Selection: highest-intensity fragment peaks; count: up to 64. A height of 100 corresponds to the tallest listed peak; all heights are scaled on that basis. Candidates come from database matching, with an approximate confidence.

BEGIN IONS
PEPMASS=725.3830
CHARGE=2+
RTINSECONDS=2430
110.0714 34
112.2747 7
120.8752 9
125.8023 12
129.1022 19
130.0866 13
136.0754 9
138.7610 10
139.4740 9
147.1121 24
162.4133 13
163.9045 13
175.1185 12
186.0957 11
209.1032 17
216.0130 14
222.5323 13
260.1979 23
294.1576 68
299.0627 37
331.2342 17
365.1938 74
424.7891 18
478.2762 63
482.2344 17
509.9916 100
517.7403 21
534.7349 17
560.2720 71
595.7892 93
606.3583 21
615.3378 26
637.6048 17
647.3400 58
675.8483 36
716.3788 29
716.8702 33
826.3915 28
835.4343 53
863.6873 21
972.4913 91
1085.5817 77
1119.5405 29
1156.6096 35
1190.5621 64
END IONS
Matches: {"VGHALHNDFQALK": 0.99}
Chemical formula: C65H100N20O18; Calculated monoisotopic mass: 1448.7524 Da; Matched intensity: 74%; Backbone bonds with an ion: 10 of 12; Source protein: Apoptosis-enhancing nuclease (AEN, Q8WTP8); Residues: 191-203; Species: Homo sapiens
Ion assignments: [(147.1121, "y1"), (260.1979, "y2"), (331.2342, "y3"), (606.3583, "y5"), (835.4343, "y7"), (972.4913, "y8"), (1085.5817, "y9"), (1156.6096, "y10"), (647.3400, "y11++"), (675.8483, "y12++"), (294.1576, "b3"), (365.1938, "b4"), (478.2762, "b5"), (615.3378, "b6"), (1119.5405, "b10"), (560.2720, "b10++"), (1190.5621, "b11"), (595.7892, "b11++"), (130.0866, "y1-NH3"), (826.3915, "b8-H2O"), (129.1022, "a2"), (716.3788, "prec-H2O++"), (716.8702, "prec-NH3++"), (209.1032, "int. HA"), (110.0714, "imm H")]

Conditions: The sample is from Homo sapiens. The fragments were produced by HCD.